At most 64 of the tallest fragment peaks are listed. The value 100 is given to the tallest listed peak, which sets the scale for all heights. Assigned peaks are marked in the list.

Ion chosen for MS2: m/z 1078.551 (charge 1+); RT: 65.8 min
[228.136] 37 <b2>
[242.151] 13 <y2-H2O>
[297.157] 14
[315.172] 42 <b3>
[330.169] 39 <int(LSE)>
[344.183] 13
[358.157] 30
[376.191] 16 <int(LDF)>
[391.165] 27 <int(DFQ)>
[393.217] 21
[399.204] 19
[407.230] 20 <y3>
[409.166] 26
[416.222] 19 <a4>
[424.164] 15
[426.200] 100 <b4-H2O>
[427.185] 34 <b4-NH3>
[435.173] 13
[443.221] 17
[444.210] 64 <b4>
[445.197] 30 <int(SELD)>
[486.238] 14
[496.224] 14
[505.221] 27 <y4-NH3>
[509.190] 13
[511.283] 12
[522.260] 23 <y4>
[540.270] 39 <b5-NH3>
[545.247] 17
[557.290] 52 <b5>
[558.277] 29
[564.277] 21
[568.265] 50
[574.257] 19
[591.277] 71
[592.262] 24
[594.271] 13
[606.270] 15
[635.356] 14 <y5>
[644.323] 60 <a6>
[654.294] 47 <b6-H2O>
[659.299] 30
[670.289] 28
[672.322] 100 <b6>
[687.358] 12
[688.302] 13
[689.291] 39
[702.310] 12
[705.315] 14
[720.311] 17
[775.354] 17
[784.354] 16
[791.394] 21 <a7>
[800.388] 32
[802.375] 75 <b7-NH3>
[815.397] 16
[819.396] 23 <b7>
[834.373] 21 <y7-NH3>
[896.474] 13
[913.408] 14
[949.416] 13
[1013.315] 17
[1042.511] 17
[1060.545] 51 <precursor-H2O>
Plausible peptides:
- NLSELDFQL: 0.99
PTMs: none | Elemental formula: C48H75N11O17 | Intensity explained: 55% | Backbone bonds with an ion: 6 of 8 | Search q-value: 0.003 | Source protein: Trafficking protein particle complex subunit 10 (TRAPPC10, P48553) | Observed mass: 1077.544 Da

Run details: Material from Homo sapiens was analysed. The sample: material: pancreatic islets; clinical group: non-diabetic donor; treatment: none (untreated); extract: HLA class I-bound peptides (W6/32 immunoprecipitation). Protease treatment was omitted before the peptides were measured. Measured on timsTOF SCP.